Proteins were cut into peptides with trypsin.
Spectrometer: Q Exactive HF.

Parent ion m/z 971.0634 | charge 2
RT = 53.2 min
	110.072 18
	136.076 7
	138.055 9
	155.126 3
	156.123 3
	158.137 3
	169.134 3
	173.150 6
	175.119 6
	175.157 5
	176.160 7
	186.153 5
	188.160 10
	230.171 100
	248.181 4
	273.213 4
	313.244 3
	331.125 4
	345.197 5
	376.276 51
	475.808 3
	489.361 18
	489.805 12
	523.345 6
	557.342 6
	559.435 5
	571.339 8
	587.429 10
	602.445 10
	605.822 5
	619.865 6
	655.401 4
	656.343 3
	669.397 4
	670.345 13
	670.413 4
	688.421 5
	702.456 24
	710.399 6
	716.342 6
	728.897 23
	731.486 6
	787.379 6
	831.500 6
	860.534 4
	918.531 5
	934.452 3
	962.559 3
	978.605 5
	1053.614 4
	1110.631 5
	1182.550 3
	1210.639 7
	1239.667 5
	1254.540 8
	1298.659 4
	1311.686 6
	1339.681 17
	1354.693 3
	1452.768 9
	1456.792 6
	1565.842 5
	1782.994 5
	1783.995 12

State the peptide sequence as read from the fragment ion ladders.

The 2+ precursor ion, m/z 971.0634, has neutral mass 1940.112 Da.

From a start of water plus a proton (19.018), the y ions read from the C-terminal end:
y1 376.276: +357.258 = K(+229.16)
y2 489.361: +113.085 = L/I
y3 602.445: +113.084 = L/I
y4 731.486: +129.041 = E
y5 860.534: +129.048 = E
y7 1110.631: +250.097 = a gap (could be S + Y, in either order)
y8 1239.667: +129.036 = E
y9 1354.693: +115.026 = D
What is left from the last y ion to MH+: 586.43 = K(+229.16) with the terminal +229.16

b-ion series, N-terminus onward, starting at 1.007 (a proton):
b1 587.429: +586.422 = K(+229.16) with the terminal +229.16
b2 702.456: +115.027 = D
b3 831.500: +129.044 = E
b4 918.531: +87.031 = S
b6 1210.639: +292.108 = a gap (could be E + Y, in either order)
b7 1339.681: +129.042 = E
b8 1452.768: +113.087 = L/I
b9 1565.842: +113.074 = L/I
What is left from the last b ion to MH+ less water: 357.27 = K(+229.16)

Joining the ladders at b 918.531 and y 860.534: 163.06 = Y

For the matched peptide, (+229.16)-K(+229.16)DESYEELLK(+229.16), the calculated mass is 1940.107 Da. The steps do not tell L from I, so the letters chosen there are not shown by the ladders.

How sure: confident
Fragment ions: 376.276 = y1; 489.361 = y2; 602.445 = y3; 731.486 = y4; 860.534 = y5; 1110.631 = y7; 1239.667 = y8; 1354.693 = y9; 587.429 = b1; 702.456 = b2; 831.500 = b3; 918.531 = b4; 1210.639 = b6; 605.822 = b6(2+); 1339.681 = b7; 670.345 = b7(2+); 1452.768 = b8; 1565.842 = b9; 559.435 = a1; 1311.686 = a7; 136.076 = imm. Y; 230.171 = tag ion